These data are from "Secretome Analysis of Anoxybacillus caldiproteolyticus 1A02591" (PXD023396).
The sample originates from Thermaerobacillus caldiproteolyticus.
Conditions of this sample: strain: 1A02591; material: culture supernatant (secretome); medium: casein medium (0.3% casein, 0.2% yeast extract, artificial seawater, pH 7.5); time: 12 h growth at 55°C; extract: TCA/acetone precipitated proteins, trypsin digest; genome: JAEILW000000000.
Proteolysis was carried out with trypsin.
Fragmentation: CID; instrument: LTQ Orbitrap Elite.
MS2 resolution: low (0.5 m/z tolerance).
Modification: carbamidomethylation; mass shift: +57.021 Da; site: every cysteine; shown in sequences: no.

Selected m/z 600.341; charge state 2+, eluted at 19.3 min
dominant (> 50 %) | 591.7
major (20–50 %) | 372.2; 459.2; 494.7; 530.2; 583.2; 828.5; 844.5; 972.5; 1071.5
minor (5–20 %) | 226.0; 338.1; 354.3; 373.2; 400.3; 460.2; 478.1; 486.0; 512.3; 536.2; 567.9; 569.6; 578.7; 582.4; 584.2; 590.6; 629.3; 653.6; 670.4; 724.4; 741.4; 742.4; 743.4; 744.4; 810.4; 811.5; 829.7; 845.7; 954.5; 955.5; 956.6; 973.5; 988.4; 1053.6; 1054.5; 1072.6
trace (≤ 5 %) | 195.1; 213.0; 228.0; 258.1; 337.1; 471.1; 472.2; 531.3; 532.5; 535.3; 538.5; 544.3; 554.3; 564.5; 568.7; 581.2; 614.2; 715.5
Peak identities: 228.0 b2, 258.1 y2-NH3, 338.1 b3-H2O, 354.3 y3-H2O, 372.2 y3, 373.2 y3 iso1, 459.2 y4, 460.2 y4 iso1, 512.3 y5-H2O, 530.2 y5, 531.3 y5 iso1, 536.2 y10^2+, 554.3 b5-NH3, 591.7 parent-H2O^2+, 629.3 y6, 670.4 b6, 724.4 b7-NH3, 741.4 b7, 742.4 b7 iso1, 743.4 y7, 744.4 y7 iso1, 810.4 b8-H2O, 811.5 b8-NH3, 828.5 b8, 844.5 y8, 954.5 y9-H2O, 955.5 y9-NH3, 956.6 y9-NH3 iso1, 972.5 y9, 973.5 y9 iso1, 1053.6 b10, 1071.5 y10, 1072.6 y10 iso1
Peptide matches:
- KVQTNVASPQK | firm, 99%
Mods: none | Monoisotopic mass: 1198.6670 Da | Matched intensity: 68% | Protein match: Small ribosomal subunit protein uS12 (rpsL, A0A7V9Z9X5) | Species: Thermaerobacillus caldiproteolyticus